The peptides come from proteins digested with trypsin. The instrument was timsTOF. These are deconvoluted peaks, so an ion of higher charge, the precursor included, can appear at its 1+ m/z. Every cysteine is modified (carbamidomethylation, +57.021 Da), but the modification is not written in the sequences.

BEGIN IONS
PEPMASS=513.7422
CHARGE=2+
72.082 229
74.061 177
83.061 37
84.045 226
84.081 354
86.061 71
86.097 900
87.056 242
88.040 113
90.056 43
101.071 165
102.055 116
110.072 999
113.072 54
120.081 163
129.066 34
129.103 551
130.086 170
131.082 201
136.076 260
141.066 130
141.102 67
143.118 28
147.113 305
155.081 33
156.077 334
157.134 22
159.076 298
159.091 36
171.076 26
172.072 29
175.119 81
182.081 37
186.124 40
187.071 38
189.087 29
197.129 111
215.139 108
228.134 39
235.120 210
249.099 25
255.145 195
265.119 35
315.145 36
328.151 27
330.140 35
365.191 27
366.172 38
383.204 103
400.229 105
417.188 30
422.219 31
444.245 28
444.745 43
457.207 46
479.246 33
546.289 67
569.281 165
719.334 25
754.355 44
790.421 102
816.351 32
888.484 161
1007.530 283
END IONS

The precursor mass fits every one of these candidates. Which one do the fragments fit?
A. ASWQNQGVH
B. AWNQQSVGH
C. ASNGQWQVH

Answer C: ASNGQWQVH.

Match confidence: high, 99%
Annotation: 156.08 [y1] | 255.15 [y2] | 383.20 [y3] | 569.28 [y4] | 754.36 [y6] | 159.08 [b2] | 330.14 [b4] | 365.19 [y3-H2O] | 366.17 [y3-NH3] | 141.07 [b2-H2O] | 131.08 [a2] | 72.08 [imm(V)] | 84.05 [imm(Q-NH3)] | 87.06 [imm(N)] | 101.07 [imm(Q)] | 110.07 [imm(H)] | 159.09 [imm(W)]